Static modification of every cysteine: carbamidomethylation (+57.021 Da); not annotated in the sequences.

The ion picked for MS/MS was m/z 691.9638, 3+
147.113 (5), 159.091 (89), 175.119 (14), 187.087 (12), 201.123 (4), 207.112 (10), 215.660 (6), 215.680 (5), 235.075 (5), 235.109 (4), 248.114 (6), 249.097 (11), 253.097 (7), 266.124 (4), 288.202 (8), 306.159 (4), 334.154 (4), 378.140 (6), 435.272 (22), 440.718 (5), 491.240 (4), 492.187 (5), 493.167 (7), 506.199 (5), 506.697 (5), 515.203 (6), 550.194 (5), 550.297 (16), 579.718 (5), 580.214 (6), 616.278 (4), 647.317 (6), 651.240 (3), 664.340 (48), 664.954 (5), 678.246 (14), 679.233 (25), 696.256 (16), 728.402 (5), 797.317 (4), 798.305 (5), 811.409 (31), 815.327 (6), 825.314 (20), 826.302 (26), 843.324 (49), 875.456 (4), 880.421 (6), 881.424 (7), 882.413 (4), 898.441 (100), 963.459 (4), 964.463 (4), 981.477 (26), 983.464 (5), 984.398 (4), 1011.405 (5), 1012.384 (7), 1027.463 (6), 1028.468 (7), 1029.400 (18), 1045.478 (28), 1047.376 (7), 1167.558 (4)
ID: QHEDGEFWM[+15.9949]SFNDFLR, probability 99%
Molecular formula: C93H124N24O29S; Precursor mass error: +0.4 ppm; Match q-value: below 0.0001; Protein: Calpain-2 catalytic subunit (CAPN2, Q27971); Protein's organism: Bos taurus
Peak annotations:
  159.091 imm W
  175.119 y1
  207.112 internal SF-CO
  235.075 internal M[+15.9949]S
  235.109 internal SF
  248.114 b2-H2O
  249.097 b2-NH3
  266.124 b2
  288.202 y2
  306.159 internal FW-CO
  334.154 internal FW
  378.140 b3-NH3
  435.272 y3
  440.718 y7-H2O²⁺
  492.187 b4-H2O
  493.167 b4-NH3
  506.199 b8-H2O²⁺
  506.697 b8-NH3²⁺
  515.203 b8²⁺
  550.194 b5-NH3
  550.297 y4
  579.718 b9-H2O²⁺
  580.214 b9-NH3²⁺
  616.278 y9²⁺
  647.317 y5-NH3
  664.340 y5
  678.246 b6-H2O
  679.233 b6-NH3
  696.256 b6
  811.409 y6
  815.327 a7
  825.314 b7-H2O
  826.302 b7-NH3
  843.324 b7
  880.421 y7-H2O
  881.424 y7-H2O+i
  898.441 y7
  981.477 y8-CH4SO
  1012.384 b8-NH3
  1027.463 y8-H2O
  1028.468 y8-H2O+i
  1029.400 b8
  1045.478 y8
  1167.558 y9-CH4SO

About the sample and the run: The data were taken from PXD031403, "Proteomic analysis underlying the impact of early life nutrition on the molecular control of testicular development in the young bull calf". Organism of origin: Bos taurus. Sample details: material: testes parenchyma. The protease used was trypsin. The fragmentation method was HCD, and the measurements were made on Q Exactive.